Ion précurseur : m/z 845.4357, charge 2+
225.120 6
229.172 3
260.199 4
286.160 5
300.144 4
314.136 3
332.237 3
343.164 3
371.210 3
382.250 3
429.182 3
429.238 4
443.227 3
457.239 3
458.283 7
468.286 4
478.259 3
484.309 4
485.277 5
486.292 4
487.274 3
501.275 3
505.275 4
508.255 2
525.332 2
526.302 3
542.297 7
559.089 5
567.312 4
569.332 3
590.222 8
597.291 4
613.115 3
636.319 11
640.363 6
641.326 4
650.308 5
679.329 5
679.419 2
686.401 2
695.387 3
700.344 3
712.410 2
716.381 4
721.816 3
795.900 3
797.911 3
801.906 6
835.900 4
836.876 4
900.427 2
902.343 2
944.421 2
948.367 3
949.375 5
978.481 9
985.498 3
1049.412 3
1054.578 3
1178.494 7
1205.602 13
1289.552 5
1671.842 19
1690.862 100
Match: VKDAAGGLNIDMNMLK, 0.90
Calculated mass: 1688.8590 Da
Error: -1.3 ppm
Share of listed intensity explained: 19%
Backbone bonds with an ion: 7 of 15
Ions assigned: 260.199 y2, 485.277 b5, 487.274 y4-H2O, 505.275 y4, 542.297 b6, 636.319 y5, 641.326 b13-H2O(2+), 695.387 b8-NH3, 712.410 b8, 795.900 y15(2+), 978.481 y8, 1054.578 b11, 1205.602 y11

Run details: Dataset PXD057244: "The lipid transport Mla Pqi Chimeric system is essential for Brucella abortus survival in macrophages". Origin (species): Brucella abortus. Proteolysis was carried out with trypsin. Acquisition was done on timsTOF Pro.